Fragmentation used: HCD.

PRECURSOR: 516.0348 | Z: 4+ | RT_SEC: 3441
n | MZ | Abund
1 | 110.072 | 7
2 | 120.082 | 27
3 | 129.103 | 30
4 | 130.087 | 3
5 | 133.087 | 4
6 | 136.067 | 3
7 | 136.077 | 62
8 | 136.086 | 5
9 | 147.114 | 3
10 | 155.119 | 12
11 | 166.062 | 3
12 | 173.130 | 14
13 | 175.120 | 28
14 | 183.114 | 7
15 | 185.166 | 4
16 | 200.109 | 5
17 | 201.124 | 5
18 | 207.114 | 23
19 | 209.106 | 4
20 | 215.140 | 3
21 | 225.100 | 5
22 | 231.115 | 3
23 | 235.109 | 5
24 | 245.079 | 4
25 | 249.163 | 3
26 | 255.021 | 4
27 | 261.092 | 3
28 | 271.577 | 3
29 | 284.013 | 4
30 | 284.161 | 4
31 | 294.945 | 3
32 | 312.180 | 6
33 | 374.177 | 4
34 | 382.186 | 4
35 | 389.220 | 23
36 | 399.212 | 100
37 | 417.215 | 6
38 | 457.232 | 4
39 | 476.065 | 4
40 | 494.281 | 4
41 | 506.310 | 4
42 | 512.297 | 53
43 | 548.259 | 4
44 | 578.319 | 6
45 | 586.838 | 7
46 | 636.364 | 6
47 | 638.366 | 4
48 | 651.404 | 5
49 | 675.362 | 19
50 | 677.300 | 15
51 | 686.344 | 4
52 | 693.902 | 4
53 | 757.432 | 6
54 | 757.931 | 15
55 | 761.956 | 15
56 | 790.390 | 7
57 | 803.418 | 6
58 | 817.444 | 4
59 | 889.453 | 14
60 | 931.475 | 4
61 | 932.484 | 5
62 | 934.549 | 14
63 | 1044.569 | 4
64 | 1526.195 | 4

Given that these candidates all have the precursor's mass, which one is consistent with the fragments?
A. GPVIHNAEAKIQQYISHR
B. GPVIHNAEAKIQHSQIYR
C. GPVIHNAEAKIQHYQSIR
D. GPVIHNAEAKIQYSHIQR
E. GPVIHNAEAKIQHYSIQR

A; GPVIHNAEAKIQQYISHR. Compare the matched b and y ions: 11 for A, 6 for B, 6 for C, 6 for D and 6 for E.

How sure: very strong
Annotation:
y_1	175.120
y_2	312.180
y_3	399.212
y_3++	200.109
y_4	512.297
y_5	675.362
y_6	803.418
y_7	931.475
y_8	1044.569
y_9++	586.838
b_9	889.453
y_3-NH3	382.186
y_4-H2O	494.281
y_7-H2O++	457.232
y_9-NH3++	578.319
internal IS-CO	173.130
internal IS-H2O	183.114
internal IS	201.124
internal SH	225.100
immonium H	110.072
immonium Y	136.077